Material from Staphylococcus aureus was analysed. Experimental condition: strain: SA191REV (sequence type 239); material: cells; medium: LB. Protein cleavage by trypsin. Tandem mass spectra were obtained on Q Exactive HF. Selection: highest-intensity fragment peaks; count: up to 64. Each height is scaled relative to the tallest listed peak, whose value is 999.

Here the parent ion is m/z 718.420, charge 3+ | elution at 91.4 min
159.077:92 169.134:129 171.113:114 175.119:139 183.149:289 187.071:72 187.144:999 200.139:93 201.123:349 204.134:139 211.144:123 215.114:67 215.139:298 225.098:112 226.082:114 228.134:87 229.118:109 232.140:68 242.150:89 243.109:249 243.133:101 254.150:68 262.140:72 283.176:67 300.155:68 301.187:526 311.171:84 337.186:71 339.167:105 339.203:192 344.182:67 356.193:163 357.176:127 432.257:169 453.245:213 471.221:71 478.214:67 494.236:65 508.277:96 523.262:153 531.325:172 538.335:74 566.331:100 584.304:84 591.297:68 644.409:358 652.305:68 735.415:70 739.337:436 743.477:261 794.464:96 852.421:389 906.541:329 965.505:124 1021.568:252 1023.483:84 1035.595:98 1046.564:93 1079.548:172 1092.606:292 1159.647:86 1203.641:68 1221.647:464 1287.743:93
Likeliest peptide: PLQNIPVGTVVHNIELKPGK (90%)
Modified residues: none
Theoretical neutral mass: 2152.2368 Da
Intensity explained: 18%
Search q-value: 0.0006
Observed mass: 2152.238 Da
Order not fixed by the main ion series: P1-L2, P6-V11, H12-K17, G19-K20
Peak annotations:
y3	301.187
a2	183.149
b4	453.245
b3	339.203
y2	204.134
b2	211.144
b5	566.331
y9	1035.595
y15++	794.464
a5	538.335
y3-H2O	283.176